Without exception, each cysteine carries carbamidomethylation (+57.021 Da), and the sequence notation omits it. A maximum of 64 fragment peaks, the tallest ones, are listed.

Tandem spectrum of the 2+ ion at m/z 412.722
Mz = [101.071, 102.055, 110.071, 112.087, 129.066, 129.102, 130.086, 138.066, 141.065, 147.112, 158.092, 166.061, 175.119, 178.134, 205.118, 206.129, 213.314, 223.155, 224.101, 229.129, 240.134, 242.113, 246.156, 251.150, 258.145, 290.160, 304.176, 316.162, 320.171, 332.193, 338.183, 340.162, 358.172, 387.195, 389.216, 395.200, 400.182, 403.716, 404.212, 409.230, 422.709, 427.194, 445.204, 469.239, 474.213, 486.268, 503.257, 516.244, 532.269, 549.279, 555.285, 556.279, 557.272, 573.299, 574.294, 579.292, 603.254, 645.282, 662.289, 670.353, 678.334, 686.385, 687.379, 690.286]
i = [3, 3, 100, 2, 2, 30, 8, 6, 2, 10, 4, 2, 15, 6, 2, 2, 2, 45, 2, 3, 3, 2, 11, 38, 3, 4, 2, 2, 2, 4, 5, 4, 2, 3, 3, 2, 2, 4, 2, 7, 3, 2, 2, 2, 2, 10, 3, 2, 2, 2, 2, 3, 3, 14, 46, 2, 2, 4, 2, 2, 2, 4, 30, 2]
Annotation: 110.071 = imm H | 574.294 = y5 | 223.155 = a2 | 251.150 = b2 | 687.379 = y6 | 175.119 = y1 | 246.156 = y2 | 403.716 = precursor-H2O^2 | 158.092 = y1-NH3 | 101.071 = imm Q | 503.257 = y4 | 557.272 = y5-NH3 | 556.279 = y5-H2O | 102.055 = imm E | 229.129 = y2-NH3 | 400.182 = AQEA internal | 304.176 = b3-H2O | 358.172 = y3-NH3 | 404.212 = precursor-NH3^2 | 670.353 = y6-NH3 | 112.087 = imm R-NH3 | 579.292 = b5
Best candidate: HLAQEAR (prob. 99%)
PTMs: none | Calculated mass: 823.4300 Da | Explained intensity: 65% | Bond coverage: 5 of 6 | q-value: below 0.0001 | Precursor neutral mass: 823.429 Da

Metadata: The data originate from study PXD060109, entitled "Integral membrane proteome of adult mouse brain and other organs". The specimen is from Mus musculus. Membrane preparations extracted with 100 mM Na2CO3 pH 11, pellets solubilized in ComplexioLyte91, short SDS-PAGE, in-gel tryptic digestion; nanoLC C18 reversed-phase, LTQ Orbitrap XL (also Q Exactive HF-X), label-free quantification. Sample conditions: genotype: wild type; material: lung; extract: integral membrane fraction (carbonate-extracted); time: adult. Proteolysis was carried out with trypsin.